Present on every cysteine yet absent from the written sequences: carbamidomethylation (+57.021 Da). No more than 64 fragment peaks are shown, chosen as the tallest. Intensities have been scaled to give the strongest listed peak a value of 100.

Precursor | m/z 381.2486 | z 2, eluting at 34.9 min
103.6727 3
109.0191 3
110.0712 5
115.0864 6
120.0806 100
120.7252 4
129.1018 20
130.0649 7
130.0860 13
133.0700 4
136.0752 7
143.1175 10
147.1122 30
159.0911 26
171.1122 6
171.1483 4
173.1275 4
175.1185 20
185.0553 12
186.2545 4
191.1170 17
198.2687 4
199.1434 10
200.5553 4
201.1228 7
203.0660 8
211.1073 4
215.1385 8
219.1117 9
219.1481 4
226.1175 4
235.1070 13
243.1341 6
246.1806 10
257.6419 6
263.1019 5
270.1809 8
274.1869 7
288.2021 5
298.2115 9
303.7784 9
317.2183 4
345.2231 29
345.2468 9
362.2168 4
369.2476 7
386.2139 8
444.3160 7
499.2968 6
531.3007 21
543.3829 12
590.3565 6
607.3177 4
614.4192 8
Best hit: FAVVVVK - very strong, 99%
Mods: none
Precursor error: -2.7 ppm
Matched intensity: 46%
Bond coverage: 6 of 6
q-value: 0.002
Neutral mass: 760.483 Da
Interpreted peaks:
imm F	120.08
y1-H2O+	129.10
y1-NH3+	130.09
y1+	147.11
a2+	191.12
b2+	219.11
y2+	246.18
internal-AVV	270.18
internal-VVV	298.21
y3+	345.25
internal-AVVV	369.25
y4+	444.32
y5+	543.38
y6+	614.42

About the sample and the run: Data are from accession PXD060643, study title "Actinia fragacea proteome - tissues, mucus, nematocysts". Organism(s): Actinia fragacea. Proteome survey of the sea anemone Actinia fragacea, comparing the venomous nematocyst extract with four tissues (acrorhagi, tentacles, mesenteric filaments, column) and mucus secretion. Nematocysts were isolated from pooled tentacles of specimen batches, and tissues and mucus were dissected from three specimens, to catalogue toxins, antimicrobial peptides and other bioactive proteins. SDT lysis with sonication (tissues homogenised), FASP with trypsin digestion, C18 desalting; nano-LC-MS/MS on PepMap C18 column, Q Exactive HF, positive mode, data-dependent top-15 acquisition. Sample details: extract: SDT buffer protein extract, trypsin digest. The protein sample was treated with trypsin for digestion. The spectra come from Q Exactive HF, and fragmentation was by HCD.